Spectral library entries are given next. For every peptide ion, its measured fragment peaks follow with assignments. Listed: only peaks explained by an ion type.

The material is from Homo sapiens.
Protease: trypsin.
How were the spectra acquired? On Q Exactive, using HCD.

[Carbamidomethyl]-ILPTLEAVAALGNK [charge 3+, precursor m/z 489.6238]
102.06 (400) "E immonium"
129.10 (703) "y1-H2O"
130.09 (187) "y1-NH3"
143.12 (999) "a1"
147.11 (340) "y1"
157.13 (184) "internal AL-CO"
171.11 (395) "b1"
181.10 (345) "internal PT-H2O"
185.13 (82) "internal AL"
197.13 (61) "internal TL-H2O"
199.11 (105) "internal PT"
215.14 (58) "internal TL"
242.15 (80) "internal AVA"
244.13 (85) "y2-NH3"
256.20 (741) "a2"
261.16 (227) "y2"
284.20 (441) "b2"
285.16 (52) "internal LGN"
294.18 (381) "internal LPT-H2O"
312.19 (98) "internal LPT"
313.19 (63) "internal AVAA"
318.18 (399) "y3"
431.26 (299) "y4"
441.23 (358) "internal PTLE"
482.30 (76) "b4"
502.30 (370) "y5"
512.27 (329) "internal PTLEA"
573.34 (522) "y6"
672.40 (74) "y7"
743.45 (67) "y8"
Assignment confidence: fairly high